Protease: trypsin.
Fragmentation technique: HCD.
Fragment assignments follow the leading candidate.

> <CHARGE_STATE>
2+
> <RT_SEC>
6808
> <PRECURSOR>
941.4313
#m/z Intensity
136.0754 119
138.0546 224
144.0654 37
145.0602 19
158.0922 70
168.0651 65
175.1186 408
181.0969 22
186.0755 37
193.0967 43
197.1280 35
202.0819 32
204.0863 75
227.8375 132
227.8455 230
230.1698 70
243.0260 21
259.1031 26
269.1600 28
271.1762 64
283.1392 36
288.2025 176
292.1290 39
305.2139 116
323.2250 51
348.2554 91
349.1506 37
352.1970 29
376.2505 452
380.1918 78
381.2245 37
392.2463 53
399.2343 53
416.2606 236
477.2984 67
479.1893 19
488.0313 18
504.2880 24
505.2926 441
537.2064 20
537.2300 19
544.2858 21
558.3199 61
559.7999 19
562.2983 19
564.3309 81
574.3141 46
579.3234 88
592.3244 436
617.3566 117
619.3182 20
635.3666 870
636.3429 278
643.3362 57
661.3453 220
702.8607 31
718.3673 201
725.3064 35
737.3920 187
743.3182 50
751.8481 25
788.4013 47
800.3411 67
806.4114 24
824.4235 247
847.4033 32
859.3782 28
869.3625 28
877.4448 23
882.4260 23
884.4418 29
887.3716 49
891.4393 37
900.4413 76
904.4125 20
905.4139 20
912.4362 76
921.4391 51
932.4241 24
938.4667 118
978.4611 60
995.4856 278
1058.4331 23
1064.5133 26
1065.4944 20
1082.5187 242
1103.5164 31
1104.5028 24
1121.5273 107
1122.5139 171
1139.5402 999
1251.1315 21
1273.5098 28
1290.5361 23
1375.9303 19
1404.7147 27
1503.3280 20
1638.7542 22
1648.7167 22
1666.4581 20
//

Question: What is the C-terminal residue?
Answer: Arginine, i.e. R.

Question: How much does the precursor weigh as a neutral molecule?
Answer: A neutral mass of 1880.848 Da follows from (m/z − 1.00728) × 2.

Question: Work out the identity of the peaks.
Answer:
  175.1186 y1 +R
  288.2025 y2 +I
  416.2606 y3 +Q
  579.3234 y4 +Y
  636.3429 y5 +G
  737.3920 y6 +T
  824.4235 y7 +S
  938.4667 y8 +N
  995.4856 y9 +G
  1082.5187 y10 +S
  1139.5402 y11 +G
  1290.5361 y12 +C[+47.9847]
  376.2505 b1 +[+304.2071]-A
  505.2926 b2 +E
  592.3244 b3 +S
  743.3182 b4 +C[+47.9847]
  800.3411 b5 +G
  887.3716 b6 +S
  1058.4331 b8 +GN
  158.0922 y1-NH3
  271.1762 y2-NH3
  399.2343 y3-NH3
  562.2983 y4-NH3
  619.3182 y5-NH3
  806.4114 y7-H2O
  921.4391 y8-NH3
  978.4611 y9-NH3
  1064.5133 y10-H2O
  1065.4944 y10-NH3
  1121.5273 y11-H2O
  1122.5139 y11-NH3
  1273.5098 y12-NH3
  574.3141 b3-H2O
  725.3064 b4-H2O
  869.3625 b6-H2O
  348.2554 a1
  477.2984 a2
  564.3309 a3
  859.3782 a6
  932.4241 parent-H2O²⁺
  145.0602 int. GS
  202.0819 int. NS
  259.1031 int. SGN
  292.1290 int. YQ
  349.1506 int. GYQ
  136.0754 imm Y
  305.2139 cleaved tag

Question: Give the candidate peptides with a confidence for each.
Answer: [+304.2071]-AESC[+47.9847]GSGNSTGYQIR (0.90)